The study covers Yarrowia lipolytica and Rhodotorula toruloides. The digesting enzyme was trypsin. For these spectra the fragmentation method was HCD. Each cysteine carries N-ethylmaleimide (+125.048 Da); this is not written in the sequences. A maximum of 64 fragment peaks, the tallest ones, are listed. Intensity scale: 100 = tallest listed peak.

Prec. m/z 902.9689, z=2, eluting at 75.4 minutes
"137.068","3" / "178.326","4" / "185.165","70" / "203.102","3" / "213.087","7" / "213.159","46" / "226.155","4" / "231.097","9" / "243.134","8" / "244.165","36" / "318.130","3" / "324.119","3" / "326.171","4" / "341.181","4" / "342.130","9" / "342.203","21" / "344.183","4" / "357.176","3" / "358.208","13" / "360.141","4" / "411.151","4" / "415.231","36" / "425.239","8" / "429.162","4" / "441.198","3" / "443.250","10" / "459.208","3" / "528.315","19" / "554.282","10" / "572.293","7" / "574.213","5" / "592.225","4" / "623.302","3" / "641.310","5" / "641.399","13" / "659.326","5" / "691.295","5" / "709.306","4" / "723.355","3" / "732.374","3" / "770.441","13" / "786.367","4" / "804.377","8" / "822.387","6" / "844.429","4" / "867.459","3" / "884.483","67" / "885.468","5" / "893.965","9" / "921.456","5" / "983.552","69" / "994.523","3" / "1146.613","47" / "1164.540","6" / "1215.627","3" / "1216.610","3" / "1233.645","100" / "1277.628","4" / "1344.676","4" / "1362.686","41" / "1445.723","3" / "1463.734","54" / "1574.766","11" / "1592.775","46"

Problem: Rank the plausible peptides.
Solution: VIETESYVNELLGNPK
Confidence: confident
Runners-up: none

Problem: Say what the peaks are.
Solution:
mz,ion
185.165,a2
203.102,int. ET-CO
213.087,int. ET-H2O
213.159,b2
226.155,y2-H2O
231.097,int. ET
243.134,int. IE
244.165,y2
318.130,int. TES
326.171,int. IET-H2O
341.181,y3-NH3
342.130,int. ETE-H2O
342.203,b3
344.183,int. IET
357.176,int. NEL
358.208,y3
360.141,int. ETE
415.231,y4
425.239,b4-H2O
443.250,b4
528.315,y5
554.282,b5-H2O
572.293,b5
641.310,b6-H2O
641.399,y6
659.326,b6
732.374,y13²⁺
770.441,y7
804.377,b7-H2O
822.387,b7
844.429,y15-H2O²⁺
867.459,y8-NH3
884.483,y8
893.965,precursor-H2O²⁺
921.456,b8
983.552,y9
1146.613,y10
1164.540,b10
1215.627,y11-H2O
1216.610,y11-NH3
1233.645,y11
1277.628,b11
1344.676,y12-H2O
1362.686,y12
1445.723,y13-H2O
1463.734,y13
1574.766,y14-H2O
1592.775,y14

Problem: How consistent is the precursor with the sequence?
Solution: Theoretical m/z 902.9700; mass error -1.2 ppm.

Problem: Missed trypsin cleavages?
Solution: Missed cleavages: none.